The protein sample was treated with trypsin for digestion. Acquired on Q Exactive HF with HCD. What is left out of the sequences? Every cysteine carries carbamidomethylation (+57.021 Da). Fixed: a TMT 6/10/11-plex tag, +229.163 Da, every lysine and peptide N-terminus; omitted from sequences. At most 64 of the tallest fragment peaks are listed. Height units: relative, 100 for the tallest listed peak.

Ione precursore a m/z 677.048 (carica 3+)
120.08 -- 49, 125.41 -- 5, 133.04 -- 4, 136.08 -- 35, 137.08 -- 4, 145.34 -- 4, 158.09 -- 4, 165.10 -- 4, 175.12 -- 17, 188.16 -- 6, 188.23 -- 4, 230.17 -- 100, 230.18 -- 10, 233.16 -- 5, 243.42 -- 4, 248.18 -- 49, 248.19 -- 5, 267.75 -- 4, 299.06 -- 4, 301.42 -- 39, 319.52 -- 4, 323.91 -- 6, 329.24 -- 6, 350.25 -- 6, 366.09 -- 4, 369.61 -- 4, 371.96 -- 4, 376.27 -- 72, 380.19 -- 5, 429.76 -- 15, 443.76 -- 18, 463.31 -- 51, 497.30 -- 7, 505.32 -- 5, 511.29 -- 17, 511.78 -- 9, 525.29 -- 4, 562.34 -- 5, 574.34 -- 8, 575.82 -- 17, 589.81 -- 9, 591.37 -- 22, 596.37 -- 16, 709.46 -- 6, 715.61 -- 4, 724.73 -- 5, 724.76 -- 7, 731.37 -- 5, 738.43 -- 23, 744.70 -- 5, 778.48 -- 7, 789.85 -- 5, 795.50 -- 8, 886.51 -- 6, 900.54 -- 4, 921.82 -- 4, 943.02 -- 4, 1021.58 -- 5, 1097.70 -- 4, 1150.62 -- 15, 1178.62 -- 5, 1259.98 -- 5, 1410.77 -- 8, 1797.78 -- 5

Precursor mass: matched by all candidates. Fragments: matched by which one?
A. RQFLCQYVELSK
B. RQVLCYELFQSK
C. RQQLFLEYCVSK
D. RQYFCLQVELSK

The answer is B. Series b and y, matched ions: 2 for A, 9 for B, 2 for C and 2 for D.

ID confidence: very strong
Peak labels: cleaved tag at 230.17, y1 at 376.27, y2 at 463.31, imm. F at 120.08, imm. Y at 136.08, y4 at 738.43, y3 at 591.37, b5²⁺ at 443.76, b3-NH3 at 596.37, a7 at 1150.62, b7²⁺ at 589.81, y3-NH3 at 574.34, b2-NH3 at 497.30, b4-NH3 at 709.46, b5 at 886.51, b7 at 1178.62, b6²⁺ at 525.29, imm. C(cam) at 133.04